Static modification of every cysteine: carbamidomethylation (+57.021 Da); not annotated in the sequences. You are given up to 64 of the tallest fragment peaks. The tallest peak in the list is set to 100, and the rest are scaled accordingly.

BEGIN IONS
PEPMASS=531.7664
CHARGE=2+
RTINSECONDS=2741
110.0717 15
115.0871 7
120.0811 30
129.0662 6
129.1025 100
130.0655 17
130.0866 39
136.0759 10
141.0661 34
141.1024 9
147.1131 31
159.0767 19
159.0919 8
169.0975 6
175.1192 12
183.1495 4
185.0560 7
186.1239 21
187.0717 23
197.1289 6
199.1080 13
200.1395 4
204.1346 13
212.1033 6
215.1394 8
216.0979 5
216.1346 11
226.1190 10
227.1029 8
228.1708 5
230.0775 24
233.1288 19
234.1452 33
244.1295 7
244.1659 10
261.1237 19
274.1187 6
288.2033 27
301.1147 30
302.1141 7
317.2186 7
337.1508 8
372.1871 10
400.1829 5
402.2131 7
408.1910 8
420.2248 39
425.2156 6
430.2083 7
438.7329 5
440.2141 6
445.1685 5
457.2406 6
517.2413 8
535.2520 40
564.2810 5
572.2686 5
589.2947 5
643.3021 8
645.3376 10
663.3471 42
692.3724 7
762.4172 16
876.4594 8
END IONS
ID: ADNVKDWSK 99%
Formula: C46H71N13O16
Theoretical neutral mass: 1061.5142 Da
Precursor error: +3.8 ppm
Matched intensity: 59%
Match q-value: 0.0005
Cleavage: one end was not made by the enzyme
Stretches of unproven order: A1-D2
Fragment assignments: [(129.1025, "y(1)-H2O"), (663.3471, "y(5)"), (535.2520, "y(4)"), (130.0866, "y(1)-NH3"), (420.2248, "y(3)"), (234.1452, "y(2)"), (147.1131, "y(1)"), (301.1147, "b(3)"), (230.0775, "DN internal"), (187.0717, "b(2)"), (159.0767, "a(2)"), (762.4172, "y(6)"), (216.1346, "y(2)-H2O"), (372.1871, "a(4)"), (645.3376, "y(5)-H2O"), (517.2413, "y(4)-H2O"), (159.0919, "immonium W"), (643.3021, "b(6)"), (876.4594, "y(7)"), (244.1295, "KD internal"), (402.2131, "y(3)-H2O"), (302.1141, "DW internal"), (430.2083, "KDW internal"), (457.2406, "DNVK internal"), (274.1187, "WS internal"), (438.7329, "y(7)^2+"), (400.1829, "b(4)"), (228.1708, "VK internal")]

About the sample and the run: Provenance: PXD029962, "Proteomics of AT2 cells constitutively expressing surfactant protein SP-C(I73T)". The origin of the sample is Mus musculus. The sample: strain: C57BL/6J; material: isolated lung alveolar type 2 cells; genotype: wild type (WT/CreERT). The peptides come from proteins digested with trypsin. Spectra were recorded on Q Exactive HF using HCD fragmentation.